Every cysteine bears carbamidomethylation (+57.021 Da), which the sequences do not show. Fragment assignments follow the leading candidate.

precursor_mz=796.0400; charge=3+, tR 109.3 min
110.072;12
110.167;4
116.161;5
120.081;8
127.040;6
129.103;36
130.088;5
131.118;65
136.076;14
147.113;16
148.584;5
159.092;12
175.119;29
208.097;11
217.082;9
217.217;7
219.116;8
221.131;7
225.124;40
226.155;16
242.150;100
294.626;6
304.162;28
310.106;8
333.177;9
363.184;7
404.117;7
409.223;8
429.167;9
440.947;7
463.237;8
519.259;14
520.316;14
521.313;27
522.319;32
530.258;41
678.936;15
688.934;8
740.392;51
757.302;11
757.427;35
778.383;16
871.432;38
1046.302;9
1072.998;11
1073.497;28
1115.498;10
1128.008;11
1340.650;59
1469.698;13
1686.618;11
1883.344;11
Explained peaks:
175.119 y_1
208.097 y_3-H2O++
217.082 internal-ES
225.124 b_2-NH3
226.155 internal-PK
242.150 b_2
304.162 y_2
530.258 y_4
740.392 y_6
871.432 y_7
1115.498 y_9
1128.008 y_19-NH3++
1340.650 y_11
1469.698 y_12
Rank 1: IQESEETVEPKEDMPLPEER as its M+1 isotope - high
Mods: none; Molecular formula: C100H161N25O40S; Monoisotopic mass: 2384.1053 Da; Matched intensity: 47%; Cleavages seen: 9 of 19; Residues whose order the peaks leave open: I1-Q2, E3-V8, P10-K11, E12-D13, P15-L16, P17-E18

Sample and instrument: Sampled organism(s): Homo sapiens. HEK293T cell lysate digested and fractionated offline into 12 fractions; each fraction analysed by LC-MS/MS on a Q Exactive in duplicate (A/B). The sample: strain: HEK293T; material: cells; method: Q Exactive, data-dependent MS/MS. enzyme=trypsin. Fragmentation | HCD.